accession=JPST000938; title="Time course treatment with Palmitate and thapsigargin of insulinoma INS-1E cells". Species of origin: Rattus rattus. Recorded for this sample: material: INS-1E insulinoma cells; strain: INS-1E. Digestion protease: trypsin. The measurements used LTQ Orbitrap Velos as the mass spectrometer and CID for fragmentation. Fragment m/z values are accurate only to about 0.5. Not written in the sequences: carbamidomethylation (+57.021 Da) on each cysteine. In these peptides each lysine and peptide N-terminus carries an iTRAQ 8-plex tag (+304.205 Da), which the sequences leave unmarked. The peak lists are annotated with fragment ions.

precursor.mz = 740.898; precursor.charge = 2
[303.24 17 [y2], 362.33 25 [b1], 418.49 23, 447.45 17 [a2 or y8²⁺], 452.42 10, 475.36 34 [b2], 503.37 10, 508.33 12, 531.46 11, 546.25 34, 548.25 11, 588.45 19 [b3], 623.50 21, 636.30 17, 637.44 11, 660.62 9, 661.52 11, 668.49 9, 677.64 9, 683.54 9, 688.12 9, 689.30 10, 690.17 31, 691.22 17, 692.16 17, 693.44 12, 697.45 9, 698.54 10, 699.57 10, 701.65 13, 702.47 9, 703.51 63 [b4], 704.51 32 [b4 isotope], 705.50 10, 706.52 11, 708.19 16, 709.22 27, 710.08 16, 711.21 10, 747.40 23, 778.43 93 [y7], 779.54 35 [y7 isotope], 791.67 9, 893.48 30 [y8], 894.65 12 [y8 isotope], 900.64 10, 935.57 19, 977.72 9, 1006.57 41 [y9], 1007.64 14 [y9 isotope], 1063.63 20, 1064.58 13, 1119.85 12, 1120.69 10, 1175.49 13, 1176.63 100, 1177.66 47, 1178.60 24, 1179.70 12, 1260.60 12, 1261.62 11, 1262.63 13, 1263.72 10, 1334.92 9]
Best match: GIIDSTTGEQR, 99%
Chemical formula: C54[13C]7H105N18[15N]O23
Explained intensity: 34%
Bond coverage: 5 of 10
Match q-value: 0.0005
Source protein: Plasma membrane calcium-transporting ATPase 3 (Atp2b3, Q64568)
Position in protein: 776-786
Residues whose order the peaks leave open: S5-E9, Q10-R11